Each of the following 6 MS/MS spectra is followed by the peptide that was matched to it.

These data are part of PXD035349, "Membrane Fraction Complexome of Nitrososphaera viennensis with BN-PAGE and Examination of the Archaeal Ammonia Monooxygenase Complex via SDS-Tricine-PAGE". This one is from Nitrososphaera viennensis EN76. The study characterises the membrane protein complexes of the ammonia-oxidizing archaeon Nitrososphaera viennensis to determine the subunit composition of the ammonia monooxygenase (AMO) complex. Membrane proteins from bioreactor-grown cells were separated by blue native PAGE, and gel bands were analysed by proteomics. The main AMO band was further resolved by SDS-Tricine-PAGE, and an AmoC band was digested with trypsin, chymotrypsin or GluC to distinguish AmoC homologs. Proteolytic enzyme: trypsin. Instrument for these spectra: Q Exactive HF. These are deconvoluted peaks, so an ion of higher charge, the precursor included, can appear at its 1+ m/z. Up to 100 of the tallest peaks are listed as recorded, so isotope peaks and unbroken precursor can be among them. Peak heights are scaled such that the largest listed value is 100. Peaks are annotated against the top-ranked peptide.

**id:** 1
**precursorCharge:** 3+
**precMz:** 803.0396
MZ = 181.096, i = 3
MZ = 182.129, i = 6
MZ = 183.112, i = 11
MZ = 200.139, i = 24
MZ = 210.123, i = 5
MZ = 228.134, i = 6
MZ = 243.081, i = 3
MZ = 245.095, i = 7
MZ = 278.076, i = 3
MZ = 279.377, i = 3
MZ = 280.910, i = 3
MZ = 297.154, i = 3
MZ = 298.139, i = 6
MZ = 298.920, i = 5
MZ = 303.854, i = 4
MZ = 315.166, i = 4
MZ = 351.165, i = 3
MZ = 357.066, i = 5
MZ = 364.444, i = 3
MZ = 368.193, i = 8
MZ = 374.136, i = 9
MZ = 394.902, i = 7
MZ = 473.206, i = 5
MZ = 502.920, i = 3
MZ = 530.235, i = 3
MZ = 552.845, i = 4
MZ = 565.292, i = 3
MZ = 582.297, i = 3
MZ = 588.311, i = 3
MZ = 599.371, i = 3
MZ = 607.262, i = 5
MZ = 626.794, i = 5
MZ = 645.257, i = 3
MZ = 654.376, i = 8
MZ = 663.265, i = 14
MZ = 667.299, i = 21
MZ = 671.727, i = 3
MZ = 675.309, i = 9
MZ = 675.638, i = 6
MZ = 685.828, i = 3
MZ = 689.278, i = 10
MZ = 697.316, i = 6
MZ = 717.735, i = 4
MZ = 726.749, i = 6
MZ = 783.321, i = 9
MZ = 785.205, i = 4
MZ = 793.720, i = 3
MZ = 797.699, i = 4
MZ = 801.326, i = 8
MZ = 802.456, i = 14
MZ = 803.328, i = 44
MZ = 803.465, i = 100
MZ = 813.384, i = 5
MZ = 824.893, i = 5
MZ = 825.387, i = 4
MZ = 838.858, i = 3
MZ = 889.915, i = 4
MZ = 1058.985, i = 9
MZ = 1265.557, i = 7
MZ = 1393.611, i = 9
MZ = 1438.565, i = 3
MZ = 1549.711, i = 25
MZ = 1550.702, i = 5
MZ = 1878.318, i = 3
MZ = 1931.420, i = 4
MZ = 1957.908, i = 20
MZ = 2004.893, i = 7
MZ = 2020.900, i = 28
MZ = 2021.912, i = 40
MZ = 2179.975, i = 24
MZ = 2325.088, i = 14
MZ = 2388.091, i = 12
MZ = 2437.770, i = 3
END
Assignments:
200.139,a2
210.123,b2-H2O
228.134,b2
297.154,b3-H2O
298.139,b3-NH3
315.166,b3
368.193,b4-H2O
374.136,int PM(+15.99)E
473.206,int PM(+15.99)EV
697.316,y14²⁺
813.384,y7
824.893,y17²⁺
825.387,y17²⁺ iso1
1265.557,y12
1393.611,y14
1549.711,y16
1550.702,y16 iso1
1957.908,y20-CH4SO
2004.893,y20-NH3
2021.912,y20
2179.975,y22
Candidates:
#1 QVSAPM(+15.99)EVGVGAGSGNHHQSDAQK	probable, 90%
Elemental formula: C97H155N33O37S
Source protein: Major facilitator superfamily transporter (NVIE_014470, A0A060HJI2)

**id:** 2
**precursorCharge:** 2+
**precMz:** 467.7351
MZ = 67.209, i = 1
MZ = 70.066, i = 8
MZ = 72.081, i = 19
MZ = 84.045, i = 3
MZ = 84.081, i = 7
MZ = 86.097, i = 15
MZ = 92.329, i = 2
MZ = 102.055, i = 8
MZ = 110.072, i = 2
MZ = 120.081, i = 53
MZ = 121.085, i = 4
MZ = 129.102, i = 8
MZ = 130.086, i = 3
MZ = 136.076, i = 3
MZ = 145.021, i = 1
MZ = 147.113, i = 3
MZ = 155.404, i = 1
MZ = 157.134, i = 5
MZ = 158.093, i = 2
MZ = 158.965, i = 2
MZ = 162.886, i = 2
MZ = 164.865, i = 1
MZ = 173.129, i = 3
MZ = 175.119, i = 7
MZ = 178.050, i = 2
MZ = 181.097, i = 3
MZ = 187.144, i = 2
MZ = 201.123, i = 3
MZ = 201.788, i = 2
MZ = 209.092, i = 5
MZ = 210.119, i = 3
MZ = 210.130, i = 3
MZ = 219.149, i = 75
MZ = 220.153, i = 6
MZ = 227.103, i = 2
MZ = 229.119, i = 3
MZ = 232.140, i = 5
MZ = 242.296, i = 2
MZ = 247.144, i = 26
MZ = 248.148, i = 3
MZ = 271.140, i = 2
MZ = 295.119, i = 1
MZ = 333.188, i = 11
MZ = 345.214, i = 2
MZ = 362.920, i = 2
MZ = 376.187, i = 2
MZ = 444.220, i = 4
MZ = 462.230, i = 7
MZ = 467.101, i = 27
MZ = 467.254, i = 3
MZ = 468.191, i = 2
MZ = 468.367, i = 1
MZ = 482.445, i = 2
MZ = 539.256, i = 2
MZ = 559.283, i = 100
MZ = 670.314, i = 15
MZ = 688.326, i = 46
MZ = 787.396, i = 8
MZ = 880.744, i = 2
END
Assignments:
70.066,immonium P
72.081,immonium V
84.045,immonium E-H2O
102.055,immonium E
120.081,immonium F
121.085,immonium F iso1
158.093,y1-NH3
175.119,y1
201.123,int VE-CO
209.092,int EP-H2O
219.149,a2
220.153,a2 iso1
227.103,int EP
229.119,int VE
232.140,y2
247.144,b2
248.148,b2 iso1
271.140,y5-H2O²⁺
333.188,y3
376.187,b3
444.220,y4-H2O
462.230,y4
559.283,y5
670.314,y6-H2O
688.326,y6
787.396,y7
Candidates:
#1 FVEPETGR	confident, 99%
Elemental formula: C41H63N11O14
Source protein: Uncharacterized protein (NVIE_014360, A0A060HR68)

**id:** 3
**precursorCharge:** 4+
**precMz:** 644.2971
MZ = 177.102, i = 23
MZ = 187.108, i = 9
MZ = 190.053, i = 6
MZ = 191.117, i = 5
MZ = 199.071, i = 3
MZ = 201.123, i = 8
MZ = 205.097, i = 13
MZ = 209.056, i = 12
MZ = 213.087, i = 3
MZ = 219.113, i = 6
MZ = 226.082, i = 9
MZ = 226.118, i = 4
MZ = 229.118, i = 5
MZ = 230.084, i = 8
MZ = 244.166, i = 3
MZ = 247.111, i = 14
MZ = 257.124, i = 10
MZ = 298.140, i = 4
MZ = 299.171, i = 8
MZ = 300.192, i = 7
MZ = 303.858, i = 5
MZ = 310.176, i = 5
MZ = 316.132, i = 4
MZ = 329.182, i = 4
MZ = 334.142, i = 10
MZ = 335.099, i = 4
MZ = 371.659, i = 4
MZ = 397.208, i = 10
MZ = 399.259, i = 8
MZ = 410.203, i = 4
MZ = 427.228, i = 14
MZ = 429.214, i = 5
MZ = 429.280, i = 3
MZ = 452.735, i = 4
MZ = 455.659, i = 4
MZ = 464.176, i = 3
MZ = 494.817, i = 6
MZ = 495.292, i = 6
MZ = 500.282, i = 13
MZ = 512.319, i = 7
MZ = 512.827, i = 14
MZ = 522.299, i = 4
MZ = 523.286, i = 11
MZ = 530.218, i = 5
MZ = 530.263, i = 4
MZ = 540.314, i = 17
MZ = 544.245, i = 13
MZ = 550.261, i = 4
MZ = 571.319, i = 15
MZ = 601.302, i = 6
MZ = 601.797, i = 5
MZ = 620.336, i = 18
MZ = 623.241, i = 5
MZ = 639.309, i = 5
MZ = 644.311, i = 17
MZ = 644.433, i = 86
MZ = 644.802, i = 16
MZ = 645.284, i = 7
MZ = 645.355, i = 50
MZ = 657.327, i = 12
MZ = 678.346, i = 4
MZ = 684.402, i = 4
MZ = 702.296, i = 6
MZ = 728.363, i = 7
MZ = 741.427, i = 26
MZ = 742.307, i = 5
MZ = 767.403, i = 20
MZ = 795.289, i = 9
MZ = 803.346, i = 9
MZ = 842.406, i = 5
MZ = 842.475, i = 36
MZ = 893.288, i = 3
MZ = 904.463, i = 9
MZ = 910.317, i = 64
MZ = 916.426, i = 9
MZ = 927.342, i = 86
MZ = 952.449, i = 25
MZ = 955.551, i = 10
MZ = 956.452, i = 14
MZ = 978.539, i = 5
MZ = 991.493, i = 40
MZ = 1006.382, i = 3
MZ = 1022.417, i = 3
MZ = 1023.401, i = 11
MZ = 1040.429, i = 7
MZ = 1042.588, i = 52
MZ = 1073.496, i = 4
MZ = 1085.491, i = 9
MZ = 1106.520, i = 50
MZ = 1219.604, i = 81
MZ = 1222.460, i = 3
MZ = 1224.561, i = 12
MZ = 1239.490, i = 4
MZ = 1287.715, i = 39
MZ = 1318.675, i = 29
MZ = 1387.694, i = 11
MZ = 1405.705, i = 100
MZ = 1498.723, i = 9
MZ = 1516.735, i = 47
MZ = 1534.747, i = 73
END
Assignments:
177.102,int FG-CO
187.108,int SV
201.123,int DI-CO
205.097,int FG
209.056,b2-NH3
226.082,b2
229.118,int DI
300.192,int SVL
452.735,y8²⁺
455.659,b9-NH3²⁺
464.176,b9²⁺
601.302,y11-H2O²⁺
620.336,y6
623.241,b6-NH3
767.403,y7
795.289,b8-NH3
904.463,y8
910.317,b9-NH3
927.342,b9
991.493,y9
1022.417,b10-H2O
1023.401,b10-NH3
1040.429,b10
1106.520,y10
1219.604,y11
1318.675,y12
1387.694,y13-H2O
1405.705,y13
1516.735,y14-H2O
1534.747,y14
Candidates:
#1 (-17.03)-QNGDNKGDDIESVLDSHFGSSNKK	probable, 90%
Elemental formula: C106H164N32O43
Source protein: CARDB domain-containing protein (NVIE_028570, A0A060HUM0)

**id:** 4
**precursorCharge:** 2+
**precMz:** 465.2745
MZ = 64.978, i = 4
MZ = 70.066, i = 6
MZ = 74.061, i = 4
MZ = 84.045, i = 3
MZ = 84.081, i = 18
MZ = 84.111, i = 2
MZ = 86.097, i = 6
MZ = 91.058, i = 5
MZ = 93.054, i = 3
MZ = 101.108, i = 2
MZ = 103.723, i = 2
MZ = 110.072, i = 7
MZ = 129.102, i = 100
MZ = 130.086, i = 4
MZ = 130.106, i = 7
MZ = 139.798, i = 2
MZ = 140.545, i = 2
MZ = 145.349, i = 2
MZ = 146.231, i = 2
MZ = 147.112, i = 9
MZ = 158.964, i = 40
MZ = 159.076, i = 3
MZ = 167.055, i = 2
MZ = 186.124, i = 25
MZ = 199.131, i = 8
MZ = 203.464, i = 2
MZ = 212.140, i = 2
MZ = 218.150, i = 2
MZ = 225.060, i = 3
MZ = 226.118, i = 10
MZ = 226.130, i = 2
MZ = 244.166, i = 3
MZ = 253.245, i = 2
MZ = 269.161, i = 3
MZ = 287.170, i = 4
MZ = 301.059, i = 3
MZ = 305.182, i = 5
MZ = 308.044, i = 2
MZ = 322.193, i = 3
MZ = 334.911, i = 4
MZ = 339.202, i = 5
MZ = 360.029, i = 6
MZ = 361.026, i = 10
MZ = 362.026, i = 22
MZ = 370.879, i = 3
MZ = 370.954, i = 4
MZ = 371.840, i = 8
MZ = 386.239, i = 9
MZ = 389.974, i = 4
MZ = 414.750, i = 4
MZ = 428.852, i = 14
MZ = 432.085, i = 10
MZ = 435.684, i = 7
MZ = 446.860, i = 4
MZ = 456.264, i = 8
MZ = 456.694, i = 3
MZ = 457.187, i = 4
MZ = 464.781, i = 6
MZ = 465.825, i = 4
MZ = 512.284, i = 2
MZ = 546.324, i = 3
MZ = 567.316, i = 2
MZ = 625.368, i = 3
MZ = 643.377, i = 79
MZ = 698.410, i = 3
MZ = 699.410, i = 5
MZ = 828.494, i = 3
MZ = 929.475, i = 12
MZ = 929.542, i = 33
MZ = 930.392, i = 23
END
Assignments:
70.066,immonium P
74.061,a1
84.045,immonium Q-NH3
84.081,immonium K-NH3
86.097,immonium L/I
101.108,immonium K
129.102,y1-H2O
130.086,y1-NH3
130.106,y1-H2O iso1
147.112,y1
159.076,b2
218.150,y2
269.161,b3-H2O
287.170,b3
305.182,y3
322.193,y6²⁺
339.202,int PQI
386.239,y7²⁺
414.750,y8²⁺
456.264,prec-H2O²⁺
512.284,b5
546.324,y5
625.368,b6
643.377,y6
828.494,y8
929.542,prec
Candidates:
#1 TGKPQISAK	confident, 99%
Elemental formula: C40H72N12O13
Source protein: Putative Sulfotransferase domain protein (NVIE_021720, A0A060HTL7)

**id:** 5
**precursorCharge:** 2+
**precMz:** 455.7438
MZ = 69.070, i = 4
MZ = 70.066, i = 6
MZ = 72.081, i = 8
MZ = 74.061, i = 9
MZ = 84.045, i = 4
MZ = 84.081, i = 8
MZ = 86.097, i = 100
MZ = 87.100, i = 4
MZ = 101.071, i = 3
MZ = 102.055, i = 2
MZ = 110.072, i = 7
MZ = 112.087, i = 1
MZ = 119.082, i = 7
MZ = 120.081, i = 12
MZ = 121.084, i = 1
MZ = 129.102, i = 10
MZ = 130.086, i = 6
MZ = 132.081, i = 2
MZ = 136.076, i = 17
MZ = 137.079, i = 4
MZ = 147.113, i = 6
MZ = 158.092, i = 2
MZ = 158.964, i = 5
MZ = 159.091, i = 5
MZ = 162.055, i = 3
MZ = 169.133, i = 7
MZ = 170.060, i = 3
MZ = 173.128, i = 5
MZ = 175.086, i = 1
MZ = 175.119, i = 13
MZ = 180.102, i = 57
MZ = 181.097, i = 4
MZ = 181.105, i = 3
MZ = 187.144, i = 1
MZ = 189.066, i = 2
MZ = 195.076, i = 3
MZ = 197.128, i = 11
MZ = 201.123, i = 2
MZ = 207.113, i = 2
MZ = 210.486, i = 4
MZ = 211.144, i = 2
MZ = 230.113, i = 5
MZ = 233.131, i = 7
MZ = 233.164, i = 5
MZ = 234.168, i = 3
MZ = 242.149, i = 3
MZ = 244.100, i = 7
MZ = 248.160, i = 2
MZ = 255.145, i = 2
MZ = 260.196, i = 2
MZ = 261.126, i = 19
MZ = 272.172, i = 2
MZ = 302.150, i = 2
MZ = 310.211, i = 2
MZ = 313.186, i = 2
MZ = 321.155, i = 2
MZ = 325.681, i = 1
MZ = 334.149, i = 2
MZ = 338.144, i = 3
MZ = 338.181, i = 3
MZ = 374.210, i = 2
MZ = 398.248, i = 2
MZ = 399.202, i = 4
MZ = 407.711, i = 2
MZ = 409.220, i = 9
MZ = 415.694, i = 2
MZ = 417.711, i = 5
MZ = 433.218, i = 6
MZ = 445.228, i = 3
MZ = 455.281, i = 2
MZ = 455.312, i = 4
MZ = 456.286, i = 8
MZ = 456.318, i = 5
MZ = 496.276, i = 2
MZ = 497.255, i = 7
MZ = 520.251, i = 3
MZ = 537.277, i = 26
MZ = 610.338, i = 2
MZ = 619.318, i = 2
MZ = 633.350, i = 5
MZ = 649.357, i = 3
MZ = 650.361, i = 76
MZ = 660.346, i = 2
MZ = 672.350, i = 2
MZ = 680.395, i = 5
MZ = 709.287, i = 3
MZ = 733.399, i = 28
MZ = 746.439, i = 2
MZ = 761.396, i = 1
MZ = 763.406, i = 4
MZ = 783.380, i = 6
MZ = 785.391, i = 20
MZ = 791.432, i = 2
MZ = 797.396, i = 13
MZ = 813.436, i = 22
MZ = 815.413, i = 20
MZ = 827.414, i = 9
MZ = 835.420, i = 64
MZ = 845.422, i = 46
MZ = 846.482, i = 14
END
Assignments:
84.045,immonium Q-NH3
86.097,immonium L/I
87.100,immonium L/I iso1
101.071,immonium Q
112.087,immonium R-NH3
136.076,immonium Y
137.079,immonium Y iso1
158.092,y1-NH3
175.119,y1
197.128,b2-CH4SO
233.131,a2
261.126,b2
310.211,b3-CH4SO
313.186,int IQA
321.155,y2-NH3
325.681,y5²⁺
338.181,y2
374.210,b3
399.202,y6²⁺
409.220,y3
520.251,y4-NH3
537.277,y4
650.361,y5
733.399,y6-CH4SO
797.396,y6
Candidates:
#1 IM(+15.99)IQAYR	confident, 99%
Elemental formula: C40H67N11O11S
Source protein: Uncharacterized protein family UPF0104 (NVIE_008300, A0A060HHK7)

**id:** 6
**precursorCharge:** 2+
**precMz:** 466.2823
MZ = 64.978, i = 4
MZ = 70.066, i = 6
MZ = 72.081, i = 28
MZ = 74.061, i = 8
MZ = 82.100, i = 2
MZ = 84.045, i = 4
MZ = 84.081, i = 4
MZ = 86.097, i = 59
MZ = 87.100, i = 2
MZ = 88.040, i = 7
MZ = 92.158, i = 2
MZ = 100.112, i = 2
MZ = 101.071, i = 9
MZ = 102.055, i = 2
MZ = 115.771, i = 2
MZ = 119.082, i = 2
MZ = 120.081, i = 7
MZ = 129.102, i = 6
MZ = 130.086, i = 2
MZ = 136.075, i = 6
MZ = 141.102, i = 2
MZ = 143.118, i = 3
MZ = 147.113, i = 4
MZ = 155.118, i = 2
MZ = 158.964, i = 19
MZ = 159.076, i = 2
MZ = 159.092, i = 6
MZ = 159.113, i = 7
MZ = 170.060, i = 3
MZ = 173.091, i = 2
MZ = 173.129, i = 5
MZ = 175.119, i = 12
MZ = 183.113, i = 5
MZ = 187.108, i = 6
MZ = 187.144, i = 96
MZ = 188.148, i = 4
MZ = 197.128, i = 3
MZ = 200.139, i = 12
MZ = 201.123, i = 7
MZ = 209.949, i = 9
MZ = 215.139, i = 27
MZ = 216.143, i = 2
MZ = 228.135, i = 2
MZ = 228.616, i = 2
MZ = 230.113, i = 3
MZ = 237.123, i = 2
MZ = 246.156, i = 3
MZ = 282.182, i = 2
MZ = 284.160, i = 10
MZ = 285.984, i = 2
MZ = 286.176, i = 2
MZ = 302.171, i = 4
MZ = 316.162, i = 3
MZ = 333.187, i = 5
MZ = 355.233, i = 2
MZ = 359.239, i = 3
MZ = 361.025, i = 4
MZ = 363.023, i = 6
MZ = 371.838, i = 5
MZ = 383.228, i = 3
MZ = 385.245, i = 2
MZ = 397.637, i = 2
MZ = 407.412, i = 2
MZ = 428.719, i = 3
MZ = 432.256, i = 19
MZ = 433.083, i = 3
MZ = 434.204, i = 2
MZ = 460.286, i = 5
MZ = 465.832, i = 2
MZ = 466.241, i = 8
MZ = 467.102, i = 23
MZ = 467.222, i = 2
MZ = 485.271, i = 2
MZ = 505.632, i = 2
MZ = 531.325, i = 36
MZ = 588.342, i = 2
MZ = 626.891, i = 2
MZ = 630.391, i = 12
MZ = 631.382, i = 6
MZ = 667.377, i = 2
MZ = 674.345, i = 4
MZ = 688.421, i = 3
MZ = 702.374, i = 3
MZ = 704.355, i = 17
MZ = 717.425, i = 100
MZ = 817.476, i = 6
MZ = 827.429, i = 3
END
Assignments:
72.081,immonium V
74.061,a1
86.097,immonium L/I
87.100,immonium L/I iso1
159.076,int SA
159.113,int SV-CO
173.129,int LS-CO
175.119,y1
183.113,int LS-H2O
187.108,int SV
187.144,a2
188.148,a2 iso1
197.128,b2-H2O
201.123,int LS
215.139,b2
216.143,b2 iso1
246.156,y2
284.160,b3-H2O
286.176,int SVV
302.171,b3
316.162,y3-NH3
333.187,y3
383.228,b4-H2O
385.245,int SVVV
432.256,y4
531.325,y5
630.391,y6
717.425,y7
Candidates:
#1 TLSVVVSAR	confident, 99%
Elemental formula: C40H74N12O13
Source protein: Uncharacterized protein (NVIE_028180, A0A060HVK9)